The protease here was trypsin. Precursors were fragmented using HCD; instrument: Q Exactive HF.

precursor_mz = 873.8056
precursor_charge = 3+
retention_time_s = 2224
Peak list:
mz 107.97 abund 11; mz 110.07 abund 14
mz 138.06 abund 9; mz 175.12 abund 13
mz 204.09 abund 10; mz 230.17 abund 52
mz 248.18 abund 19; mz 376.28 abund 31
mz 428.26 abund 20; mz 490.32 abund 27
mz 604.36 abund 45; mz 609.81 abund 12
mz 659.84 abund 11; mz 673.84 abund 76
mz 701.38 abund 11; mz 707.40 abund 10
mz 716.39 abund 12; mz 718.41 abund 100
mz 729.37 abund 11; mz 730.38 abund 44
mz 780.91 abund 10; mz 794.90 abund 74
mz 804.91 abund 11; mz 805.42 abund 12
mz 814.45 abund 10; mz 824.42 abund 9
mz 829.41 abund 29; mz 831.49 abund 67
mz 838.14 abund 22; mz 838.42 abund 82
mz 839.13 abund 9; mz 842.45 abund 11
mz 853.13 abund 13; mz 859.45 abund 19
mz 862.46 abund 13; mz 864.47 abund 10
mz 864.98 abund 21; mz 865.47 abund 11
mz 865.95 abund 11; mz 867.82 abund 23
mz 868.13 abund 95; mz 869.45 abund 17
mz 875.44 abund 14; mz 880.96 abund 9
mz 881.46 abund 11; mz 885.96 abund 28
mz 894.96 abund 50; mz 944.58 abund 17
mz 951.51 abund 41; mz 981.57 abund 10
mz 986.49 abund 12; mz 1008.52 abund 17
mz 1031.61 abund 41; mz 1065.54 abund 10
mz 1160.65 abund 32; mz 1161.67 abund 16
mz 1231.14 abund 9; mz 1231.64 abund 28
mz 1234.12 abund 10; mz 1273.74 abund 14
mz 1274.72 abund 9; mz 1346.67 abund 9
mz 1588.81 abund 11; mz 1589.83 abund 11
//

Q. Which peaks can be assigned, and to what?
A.
- cleaved tag, 230.17
- y1, 376.28
- y2, 490.32
- y3, 604.36
- b9²⁺, 609.81
- b10²⁺, 673.84
- y4-NH3, 701.38
- y4, 718.41
- b11²⁺, 730.38
- b12²⁺, 794.90
- y5-NH3, 814.45
- b13-H2O²⁺, 829.41
- y5, 831.49
- b13²⁺, 838.42
- prec-NH3³⁺, 868.13
- b14-H2O²⁺, 885.96
- b14²⁺, 894.96
- y6, 944.58
- b15²⁺, 951.51
- b16²⁺, 1008.52
- y7, 1031.61
- b17²⁺, 1065.54
- y8, 1160.65
- y9, 1273.74
- b10, 1346.67
- b12, 1588.81

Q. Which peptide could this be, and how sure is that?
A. (tmt)-TC(cam)RPSTQSAQIESLLNNNK(tmt) - 99%

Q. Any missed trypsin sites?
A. No site was missed.

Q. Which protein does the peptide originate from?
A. Alpha-1,6-mannosyl-glycoprotein 2-beta-N-acetylglucosaminyltransferase (Mgat2, Q09326), residues 380 to 398.

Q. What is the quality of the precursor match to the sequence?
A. The m/z should be 873.8023 in theory, so the error is +3.7 ppm.